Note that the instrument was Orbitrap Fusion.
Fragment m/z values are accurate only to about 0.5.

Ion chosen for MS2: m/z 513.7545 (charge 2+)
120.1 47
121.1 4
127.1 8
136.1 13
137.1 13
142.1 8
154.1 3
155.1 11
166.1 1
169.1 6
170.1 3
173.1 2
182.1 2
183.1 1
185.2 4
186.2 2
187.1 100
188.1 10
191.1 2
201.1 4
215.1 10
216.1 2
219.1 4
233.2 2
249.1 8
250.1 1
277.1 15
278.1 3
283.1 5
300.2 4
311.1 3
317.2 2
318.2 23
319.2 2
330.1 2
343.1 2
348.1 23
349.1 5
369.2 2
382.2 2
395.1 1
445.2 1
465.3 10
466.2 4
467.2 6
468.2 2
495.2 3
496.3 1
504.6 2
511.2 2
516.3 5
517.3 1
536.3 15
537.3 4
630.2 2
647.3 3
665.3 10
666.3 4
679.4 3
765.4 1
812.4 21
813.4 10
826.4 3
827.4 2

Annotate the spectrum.
120.1: F immonium
136.1: Y immonium
137.1: y1-H2O
155.1: y1
187.1: a2
215.1: b2
300.2: y2-H2O
318.2: y2
465.3: y3
466.2: y3 M+1
536.3: y4
537.3: y4 M+1
647.3: y5-H2O
665.3: y5
666.3: y5 M+1
812.4: y6
813.4: y6 M+1

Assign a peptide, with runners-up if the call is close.
* DVFEAFYK(+8) 0.99

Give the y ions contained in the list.
y1, y2, y3, y4, y5 and y6.

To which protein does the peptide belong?
Cullin-4A (CUL4A, Q13619), residues 447 to 454 (other genes whose proteins hold it: 1).

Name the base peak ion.
m/z 187.1 is identified as a2, representing the first 2 residues (DV), charge 1+, minus CO.